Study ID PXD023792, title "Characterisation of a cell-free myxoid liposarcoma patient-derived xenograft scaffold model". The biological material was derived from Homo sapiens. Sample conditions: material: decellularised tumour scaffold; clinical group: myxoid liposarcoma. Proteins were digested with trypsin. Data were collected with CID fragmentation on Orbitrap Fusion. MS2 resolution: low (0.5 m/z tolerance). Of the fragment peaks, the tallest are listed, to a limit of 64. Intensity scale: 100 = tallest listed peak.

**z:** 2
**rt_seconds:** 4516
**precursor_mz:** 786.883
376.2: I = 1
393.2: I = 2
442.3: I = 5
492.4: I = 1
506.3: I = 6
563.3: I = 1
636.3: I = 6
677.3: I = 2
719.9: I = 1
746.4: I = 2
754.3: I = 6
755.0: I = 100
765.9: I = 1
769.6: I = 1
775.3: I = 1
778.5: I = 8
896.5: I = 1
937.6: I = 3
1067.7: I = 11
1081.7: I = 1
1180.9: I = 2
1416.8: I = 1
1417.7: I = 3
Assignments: 506.3 (y4) | 1067.7 (b8)
Best hit: (tmt)-AC(mmts)GLNFADLM(ox)AR
Probability correct: 90%
Next best: n/a
Mods: a TMT 6/10/11-plex tag on the N-terminus, methylthio (MMTS) blocking on C2 and oxidation on M10
Chemical formula: C63[13C]4H110N17[15N]O19S3
Calculated monoisotopic mass: 1571.7461 Da
Intensity explained: 10%
Bonds covered: 1 of 11
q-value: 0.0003
Species: Homo sapiens
Observed mass: 1571.751 Da
Order taken from the database: A1-D8, L9-R12